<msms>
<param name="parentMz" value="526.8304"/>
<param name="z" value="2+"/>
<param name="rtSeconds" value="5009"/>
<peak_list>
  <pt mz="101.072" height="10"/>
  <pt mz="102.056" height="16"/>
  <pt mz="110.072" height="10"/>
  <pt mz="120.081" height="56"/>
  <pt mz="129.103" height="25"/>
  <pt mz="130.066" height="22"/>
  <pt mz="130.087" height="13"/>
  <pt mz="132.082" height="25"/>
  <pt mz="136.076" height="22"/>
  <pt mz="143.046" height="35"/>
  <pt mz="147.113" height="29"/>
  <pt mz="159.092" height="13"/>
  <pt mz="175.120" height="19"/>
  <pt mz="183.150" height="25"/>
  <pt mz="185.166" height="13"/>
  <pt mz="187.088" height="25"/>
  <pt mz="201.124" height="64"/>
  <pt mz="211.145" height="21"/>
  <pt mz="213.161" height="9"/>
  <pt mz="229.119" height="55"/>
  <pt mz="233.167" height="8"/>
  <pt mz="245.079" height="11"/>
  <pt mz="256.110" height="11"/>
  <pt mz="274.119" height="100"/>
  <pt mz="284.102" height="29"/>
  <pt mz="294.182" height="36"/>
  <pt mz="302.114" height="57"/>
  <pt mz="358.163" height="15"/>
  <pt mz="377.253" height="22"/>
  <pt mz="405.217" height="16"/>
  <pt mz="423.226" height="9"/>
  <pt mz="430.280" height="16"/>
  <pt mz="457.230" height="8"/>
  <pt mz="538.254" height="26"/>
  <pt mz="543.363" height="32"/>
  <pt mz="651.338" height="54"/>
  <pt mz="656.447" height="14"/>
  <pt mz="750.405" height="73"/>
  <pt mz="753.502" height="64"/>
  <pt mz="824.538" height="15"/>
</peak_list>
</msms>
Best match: DLAPLLLAAR (almost certain, 99%)
Chemical formula: C48H85N13O13 | Theoretical neutral mass: 1051.6390 Da | Explained intensity: 27% | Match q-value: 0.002 | Protein's organism: Homo sapiens | Cleavage: one end was not made by the enzyme
Ions assigned: y7 753.502; a2 201.124; b2 229.119; y5 543.363; y7²⁺ 377.253; y1 175.120; y4 430.280; y8 824.538; y6 656.447

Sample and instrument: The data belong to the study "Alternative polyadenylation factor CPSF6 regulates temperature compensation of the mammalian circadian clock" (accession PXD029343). Organism of origin: Homo sapiens. Cleaved with trypsin. Fragment spectra were generated by HCD and measured on Q Exactive HF.